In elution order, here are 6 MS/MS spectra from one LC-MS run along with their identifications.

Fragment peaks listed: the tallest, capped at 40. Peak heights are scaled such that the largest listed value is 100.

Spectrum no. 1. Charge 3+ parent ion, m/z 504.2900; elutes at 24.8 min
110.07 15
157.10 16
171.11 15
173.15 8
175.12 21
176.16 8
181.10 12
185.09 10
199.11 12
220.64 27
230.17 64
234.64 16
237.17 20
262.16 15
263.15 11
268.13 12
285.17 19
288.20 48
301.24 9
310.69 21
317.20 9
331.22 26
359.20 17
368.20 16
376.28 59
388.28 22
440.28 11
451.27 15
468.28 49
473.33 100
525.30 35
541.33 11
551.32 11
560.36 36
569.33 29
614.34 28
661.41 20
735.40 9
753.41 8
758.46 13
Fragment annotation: 376.28 (y1), 473.33 (y2), 237.17 (y2(2+)), 560.36 (y3), 661.41 (y4), 758.46 (y5), 331.22 (b1), 468.28 (b2), 234.64 (b2(2+)), 569.33 (b3), 285.17 (b3(2+)), 753.41 (b5), 551.32 (b3-H2O), 735.40 (b5-H2O), 368.20 (b5-H2O(2+)), 440.28 (a2), 541.33 (a3), 157.10 (internal PS-CO), 171.11 (internal TP-CO), 181.10 (internal TP-H2O), 185.09 (internal PS), 199.11 (internal TP), 110.07 (imm(H)), 230.17 (cleaved tag)
Top candidate: [TMT6plex]-THTPSPTSPK[TMT6plex]
ID confidence: 90%
Mods: a TMT 6/10/11-plex tag on the N-terminus and a TMT 6/10/11-plex tag on K10; Calculated monoisotopic mass: 1509.8557 Da; Precursor error: -5.0 ppm; Bond coverage: 8 of 9; Neutral mass: 1509.848 Da

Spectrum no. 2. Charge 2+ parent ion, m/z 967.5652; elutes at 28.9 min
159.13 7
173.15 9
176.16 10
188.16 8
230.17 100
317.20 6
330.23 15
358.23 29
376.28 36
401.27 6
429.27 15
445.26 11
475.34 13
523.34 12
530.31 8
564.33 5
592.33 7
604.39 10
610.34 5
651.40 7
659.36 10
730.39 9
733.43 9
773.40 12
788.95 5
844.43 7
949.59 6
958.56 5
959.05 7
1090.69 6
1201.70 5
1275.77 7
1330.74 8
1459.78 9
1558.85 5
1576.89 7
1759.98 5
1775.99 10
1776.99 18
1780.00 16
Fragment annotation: 376.28 (y1), 475.34 (y2), 604.39 (y3), 733.43 (y4), 1090.69 (y5), 1275.77 (y7), 1576.89 (y10), 788.95 (y10(2+)), 358.23 (b1), 429.27 (b2), 530.31 (b3), 659.36 (b4), 773.40 (b5), 844.43 (b6), 1201.70 (b7), 1330.74 (b8), 1459.78 (b9), 730.39 (b9(2+)), 1558.85 (b10), 330.23 (a1), 401.27 (a2), 958.56 (prec-H2O(2+)), 959.05 (prec-NH3(2+)), 230.17 (cleaved tag)
Top candidate: [TMT6plex]-QATENAK[TMT6plex]EEVK[TMT6plex]
ID confidence: 99%
Mods: a TMT 6/10/11-plex tag on the N-terminus, a TMT 6/10/11-plex tag on K7 and a TMT 6/10/11-plex tag on K11; Calculated monoisotopic mass: 1933.1089 Da; Precursor error: +3.6 ppm; Bond coverage: 10 of 10; Neutral mass: 1933.116 Da

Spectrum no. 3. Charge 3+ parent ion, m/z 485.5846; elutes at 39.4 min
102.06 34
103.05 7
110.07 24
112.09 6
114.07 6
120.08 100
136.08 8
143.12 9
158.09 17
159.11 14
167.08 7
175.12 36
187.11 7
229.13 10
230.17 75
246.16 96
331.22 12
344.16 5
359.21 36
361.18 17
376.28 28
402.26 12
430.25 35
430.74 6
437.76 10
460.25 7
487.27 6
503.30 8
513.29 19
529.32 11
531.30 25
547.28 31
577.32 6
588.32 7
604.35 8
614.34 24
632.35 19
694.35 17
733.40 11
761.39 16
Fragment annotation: 175.12 (y1), 246.16 (y2), 361.18 (y3), 460.25 (y4), 547.28 (y5), 694.35 (y6), 359.21 (b1), 430.25 (b2), 531.30 (b3), 632.35 (b4), 761.39 (b5), 158.09 (y1-NH3), 229.13 (y2-NH3), 344.16 (y3-NH3), 513.29 (b3-H2O), 614.34 (b4-H2O), 331.22 (a1), 402.26 (a2), 503.30 (a3), 604.35 (a4), 733.40 (a5), 159.11 (internal SV-CO), 187.11 (internal SV), 102.06 (imm(E)), 112.09 (imm(R-NH3)), 120.08 (imm(F)), 230.17 (cleaved tag)
Top candidate: [TMT6plex]-EATTEFSVDAR
ID confidence: 99%
Mods: a TMT 6/10/11-plex tag on the N-terminus; Calculated monoisotopic mass: 1453.7252 Da; Precursor error: +4.7 ppm; Bond coverage: 10 of 10; Neutral mass: 1453.732 Da

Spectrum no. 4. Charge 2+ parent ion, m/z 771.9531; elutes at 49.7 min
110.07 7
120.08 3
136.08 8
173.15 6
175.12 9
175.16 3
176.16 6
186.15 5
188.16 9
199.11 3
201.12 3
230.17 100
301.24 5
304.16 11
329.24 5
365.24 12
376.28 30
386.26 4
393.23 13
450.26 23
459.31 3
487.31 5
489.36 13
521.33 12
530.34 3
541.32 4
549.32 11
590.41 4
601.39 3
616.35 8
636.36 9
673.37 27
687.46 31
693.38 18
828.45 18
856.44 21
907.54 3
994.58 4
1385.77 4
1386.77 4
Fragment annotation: 376.28 (y1), 489.36 (y2), 590.41 (y3), 687.46 (y4), 907.54 (y6), 994.58 (y7), 393.23 (b1), 450.26 (b2), 549.32 (b3), 636.36 (b4), 693.38 (b5), 856.44 (b6), 365.24 (a1), 521.33 (a3), 828.45 (a6), 199.11 (internal PT), 136.08 (imm(Y)), 230.17 (cleaved tag)
Top candidate: [TMT6plex]-YGVSGYPTLK[TMT6plex]
ID confidence: 99%
Mods: a TMT 6/10/11-plex tag on the N-terminus and a TMT 6/10/11-plex tag on K10; Calculated monoisotopic mass: 1541.8859 Da; Precursor error: +3.7 ppm; Bond coverage: 9 of 9; Neutral mass: 1541.892 Da

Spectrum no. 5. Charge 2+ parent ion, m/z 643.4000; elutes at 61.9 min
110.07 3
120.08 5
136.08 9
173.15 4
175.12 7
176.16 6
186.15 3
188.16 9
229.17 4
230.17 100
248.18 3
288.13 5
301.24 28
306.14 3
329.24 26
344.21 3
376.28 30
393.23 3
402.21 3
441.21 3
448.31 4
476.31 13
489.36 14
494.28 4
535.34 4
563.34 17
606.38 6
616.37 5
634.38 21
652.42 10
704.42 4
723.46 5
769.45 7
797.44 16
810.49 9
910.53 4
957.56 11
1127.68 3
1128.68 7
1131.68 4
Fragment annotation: 376.28 (y1), 489.36 (y2), 652.42 (y3), 723.46 (y4), 810.49 (y5), 957.56 (y6), 329.24 (b1), 476.31 (b2), 563.34 (b3), 634.38 (b4), 797.44 (b5), 910.53 (b6), 616.37 (b4-H2O), 301.24 (a1), 448.31 (a2), 535.34 (a3), 606.38 (a4), 769.45 (a5), 288.13 (internal FSA-H2O), 306.14 (internal FSA), 120.08 (imm(F)), 136.08 (imm(Y)), 230.17 (cleaved tag)
Top candidate: [TMT6plex]-VFSAYIK[TMT6plex]
ID confidence: 99%
Mods: a TMT 6/10/11-plex tag on the N-terminus and a TMT 6/10/11-plex tag on K7; Calculated monoisotopic mass: 1284.7848 Da; Precursor error: +0.5 ppm; Bond coverage: 6 of 6; Neutral mass: 1284.785 Da

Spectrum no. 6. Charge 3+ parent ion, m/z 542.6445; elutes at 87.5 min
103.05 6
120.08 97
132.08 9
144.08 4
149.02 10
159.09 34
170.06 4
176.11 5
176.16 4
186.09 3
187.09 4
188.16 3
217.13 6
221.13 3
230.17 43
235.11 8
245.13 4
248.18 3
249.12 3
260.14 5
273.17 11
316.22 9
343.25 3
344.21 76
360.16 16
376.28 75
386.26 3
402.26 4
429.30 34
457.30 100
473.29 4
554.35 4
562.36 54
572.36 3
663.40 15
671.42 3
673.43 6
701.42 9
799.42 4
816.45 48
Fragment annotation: 376.28 (y1), 562.36 (y2), 663.40 (y3), 344.21 (b1), 457.30 (b2), 554.35 (b3), 701.42 (b4), 816.45 (b5), 273.17 (y2-NH3(2+)), 799.42 (b5-NH3), 316.22 (a1), 429.30 (a2), 217.13 (internal PF-CO), 221.13 (internal FT-CO), 245.13 (internal PF), 249.12 (internal FT), 360.16 (internal PFD), 120.08 (imm(F)), 159.09 (imm(W)), 230.17 (cleaved tag)
Top candidate: [TMT6plex]-NLPFDFTWK[TMT6plex]
ID confidence: 99%
Mods: a TMT 6/10/11-plex tag on the N-terminus and a TMT 6/10/11-plex tag on K9; Calculated monoisotopic mass: 1624.9019 Da; Precursor error: +6.0 ppm; Bond coverage: 8 of 8; Neutral mass: 1624.912 Da

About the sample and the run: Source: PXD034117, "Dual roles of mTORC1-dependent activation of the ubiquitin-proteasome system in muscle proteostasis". Sample from Mus musculus. Sample conditions: material: skeletal muscle. Protease used: trypsin. Analysis was carried out on Q Exactive HF.